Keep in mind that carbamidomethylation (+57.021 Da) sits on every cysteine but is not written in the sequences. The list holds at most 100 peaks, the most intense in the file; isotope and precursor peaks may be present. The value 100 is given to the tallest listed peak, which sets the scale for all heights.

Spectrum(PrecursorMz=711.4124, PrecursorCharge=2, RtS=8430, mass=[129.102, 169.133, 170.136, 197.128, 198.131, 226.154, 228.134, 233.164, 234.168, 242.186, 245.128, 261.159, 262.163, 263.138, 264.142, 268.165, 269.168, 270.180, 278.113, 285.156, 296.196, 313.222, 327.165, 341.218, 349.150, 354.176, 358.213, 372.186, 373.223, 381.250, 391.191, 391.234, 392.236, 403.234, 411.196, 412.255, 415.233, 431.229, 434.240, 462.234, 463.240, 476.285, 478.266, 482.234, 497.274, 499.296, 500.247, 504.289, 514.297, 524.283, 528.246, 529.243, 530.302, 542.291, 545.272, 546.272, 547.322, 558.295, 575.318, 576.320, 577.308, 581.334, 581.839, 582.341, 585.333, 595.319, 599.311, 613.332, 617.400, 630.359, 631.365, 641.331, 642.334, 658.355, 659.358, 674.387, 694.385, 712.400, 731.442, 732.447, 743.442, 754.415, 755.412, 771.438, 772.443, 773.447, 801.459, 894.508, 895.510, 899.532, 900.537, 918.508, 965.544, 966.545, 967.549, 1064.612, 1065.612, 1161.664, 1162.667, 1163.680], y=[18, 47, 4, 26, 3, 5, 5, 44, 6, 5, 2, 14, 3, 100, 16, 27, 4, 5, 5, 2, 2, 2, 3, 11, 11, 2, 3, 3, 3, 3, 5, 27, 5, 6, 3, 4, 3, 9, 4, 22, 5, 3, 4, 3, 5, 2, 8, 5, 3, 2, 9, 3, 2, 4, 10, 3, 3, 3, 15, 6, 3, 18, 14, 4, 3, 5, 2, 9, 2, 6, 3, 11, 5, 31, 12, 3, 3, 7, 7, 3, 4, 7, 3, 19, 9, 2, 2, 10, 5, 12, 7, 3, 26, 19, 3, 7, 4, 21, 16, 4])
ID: LFPVAYNLIKPF
P(correct): 99%
Formula: C73H108N14O15 | Mass error: -1.1 ppm | Protein: SEC14-like protein 2 (SEC14L2, O76054) | Protein positions: 197-208 | Taxon: Homo sapiens | Peptide ends: one end was not made by the enzyme
Peak identities: 233.164 a2, 234.168 a2 M+1, 245.128 y2-H2O, 261.159 b2, 262.163 b2 M+1, 263.138 y2, 264.142 y2 M+1, 268.165 internal PVA, 269.168 internal PVA M+1, 341.218 internal NLI, 349.150 internal AYN, 358.213 b3, 373.223 y3-H2O, 391.234 y3, 392.236 y3 M+1, 415.233 internal FPVA, 431.229 internal PVAY, 462.234 internal AYNL, 463.240 internal AYNL M+1, 545.272 internal PVAYN, 546.272 internal PVAYN M+1, 581.334 y10²⁺, 581.839 y10²⁺ M+1, 582.341 y10²⁺ M+2, 617.400 y5, 658.355 internal PVAYNL, 659.358 internal PVAYNL M+1, 731.442 y6, 732.447 y6 M+1, 894.508 y7, 895.510 y7 M+1, 918.508 b8, 965.544 y8, 966.545 y8 M+1, 967.549 y8 M+2, 1064.612 y9, 1065.612 y9 M+1, 1161.664 y10, 1162.667 y10 M+1, 1163.680 y10 M+2

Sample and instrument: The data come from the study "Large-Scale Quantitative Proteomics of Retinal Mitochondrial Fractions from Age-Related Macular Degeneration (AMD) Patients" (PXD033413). Species: Homo sapiens. Conditions of this sample: material: retinal pigment epithelium, organelle-enriched fraction; clinical group: no AMD (Minnesota Grading System stage 1). Peptides were produced with trypsin as the protease. Run on Orbitrap Fusion Lumos.